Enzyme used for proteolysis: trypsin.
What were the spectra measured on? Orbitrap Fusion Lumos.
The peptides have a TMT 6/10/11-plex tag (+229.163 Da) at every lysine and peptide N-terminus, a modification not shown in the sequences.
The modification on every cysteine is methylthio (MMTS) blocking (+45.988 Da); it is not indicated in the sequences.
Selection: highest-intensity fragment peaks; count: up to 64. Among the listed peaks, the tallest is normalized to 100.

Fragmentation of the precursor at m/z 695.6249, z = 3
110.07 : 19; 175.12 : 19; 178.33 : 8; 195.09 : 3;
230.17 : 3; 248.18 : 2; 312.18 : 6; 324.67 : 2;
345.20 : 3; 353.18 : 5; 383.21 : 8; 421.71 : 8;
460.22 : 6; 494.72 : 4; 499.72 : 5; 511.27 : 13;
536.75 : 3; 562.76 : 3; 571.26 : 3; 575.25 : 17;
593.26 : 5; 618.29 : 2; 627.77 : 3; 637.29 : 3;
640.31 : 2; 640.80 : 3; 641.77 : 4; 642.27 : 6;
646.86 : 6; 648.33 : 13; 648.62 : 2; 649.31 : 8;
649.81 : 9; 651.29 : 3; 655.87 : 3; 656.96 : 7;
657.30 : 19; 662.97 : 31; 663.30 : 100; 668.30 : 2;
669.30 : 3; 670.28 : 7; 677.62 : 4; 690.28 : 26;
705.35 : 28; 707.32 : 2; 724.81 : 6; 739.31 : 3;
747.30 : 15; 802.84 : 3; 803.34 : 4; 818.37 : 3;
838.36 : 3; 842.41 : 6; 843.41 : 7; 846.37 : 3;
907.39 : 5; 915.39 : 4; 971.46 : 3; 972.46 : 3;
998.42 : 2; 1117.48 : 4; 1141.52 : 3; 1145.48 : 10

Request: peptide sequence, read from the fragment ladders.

Neutral precursor mass: 2083.853 Da, from m/z 695.6249 at charge 3+.

Beginning at water plus a proton (19.018), read the y ions from the C-terminus:
y1 175.12: +156.10 = R
y2 312.18: +137.06 = H
y3 383.21: +71.03 = A
y4 511.27: +128.06 = Q
y5 648.33: +137.06 = H
y6 705.35: +57.02 = G
y7 842.41: +137.06 = H
y8 971.46: +129.05 = E
Delta mass, final y ion to intact peptide (MH+): 1113.40 = an unassigned stretch

In the b series, reading runs from the N-terminus and begins at a proton (1.007):
b1 345.20: +344.19 = D with the terminal +229.16
b2 460.22: +115.02 = D
b3 575.25: +115.03 = D
b4 690.28: +115.03 = D
b5 747.30: +57.02 = G
b6 846.37: +99.07 = V

Between the cleavages of b 846.37 and y 971.46, by the precursor mass: 268.04 = an unassigned stretch

Combined: DDDDGV[268.04 Da]EHGHQAHR. These steps give only the mass of each gap.

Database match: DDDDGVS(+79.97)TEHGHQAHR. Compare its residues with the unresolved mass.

S(+79.97)T accounts for the 268.04 gap (calc. 268.046).
Its calculated mass is 2083.855 Da, and the precursor gives 2083.853.

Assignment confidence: probable
Annotation: 110.07 is imm(H) | 175.12 is y1 | 195.09 is int. HG | 230.17 is intact tag | 312.18 is y2 | 324.67 is y5 2+ | 345.20 is b1 | 353.18 is y6 2+ | 383.21 is y3 | 421.71 is y7 2+ | 460.22 is b2 | 511.27 is y4 | 536.75 is y9 2+ | 571.26 is y10-H3PO4 2+ | 575.25 is b3 | 641.77 is b10-H3PO4 2+ | 642.27 is b10-H3PO4 2+ M+1 | 648.33 is y5 | 649.31 is y12-H3PO4 2+ | 649.81 is y12-H3PO4 2+ M+1 | 662.97 is prec-H3PO4 3+ | 670.28 is b11-H3PO4 2+ | 690.28 is b4 | 705.35 is y6 | 747.30 is b5 | 802.84 is b13-H3PO4 2+ | 803.34 is b13-H3PO4 2+ M+1 | 818.37 is a6 | 838.36 is b14-H3PO4 2+ | 842.41 is y7 | 846.37 is b6 | 915.39 is b7-H3PO4 | 971.46 is y8 | 972.46 is y8 M+1 | 1141.52 is y10-H3PO4 | 1145.48 is b9-H3PO4